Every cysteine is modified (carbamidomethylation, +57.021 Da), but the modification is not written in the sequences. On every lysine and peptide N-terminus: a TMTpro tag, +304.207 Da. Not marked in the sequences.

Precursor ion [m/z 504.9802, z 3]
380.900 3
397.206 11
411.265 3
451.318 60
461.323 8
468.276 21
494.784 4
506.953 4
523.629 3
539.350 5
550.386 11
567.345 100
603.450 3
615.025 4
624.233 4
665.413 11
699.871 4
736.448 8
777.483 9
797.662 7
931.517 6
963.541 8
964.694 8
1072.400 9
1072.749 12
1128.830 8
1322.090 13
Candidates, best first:
  YVPLADVK (99%)
Elemental formula: C59[13C]14H119N11[15N]4O18
Calculated mass: 1511.9209 Da
Precursor mass error: -1.4 ppm
Share of listed intensity explained: 70%
Backbone bonds with an ion: 6 of 7
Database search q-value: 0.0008
Source protein: Lamina-associated polypeptide 2, isoforms beta/gamma (TMPO, P42167)
Taxon: Homo sapiens
Observed mass: 1511.919 Da
Stretches of unproven order: P3-L4
Peaks accounted for: 451.32 is y1 | 550.39 is y2 | 665.41 is y3 | 736.45 is y4 | 468.28 is b1 | 567.35 is b2 | 777.48 is b4 | 963.54 is b6 | 539.35 is a2 | 397.21 is int PLAD

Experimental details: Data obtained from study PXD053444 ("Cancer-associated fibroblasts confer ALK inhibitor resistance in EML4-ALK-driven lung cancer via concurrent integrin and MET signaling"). The sample under study is from Homo sapiens. Experimental condition: run type: fraction series; extract: whole proteome (no phospho-enrichment); tmt channels: vehicle (DMSO) or ALK inhibitor (AL1), monoculture or coculture with fibroblasts, 4 replicates each; fraction: 19. Digestion enzyme: trypsin. Measured on Q Exactive.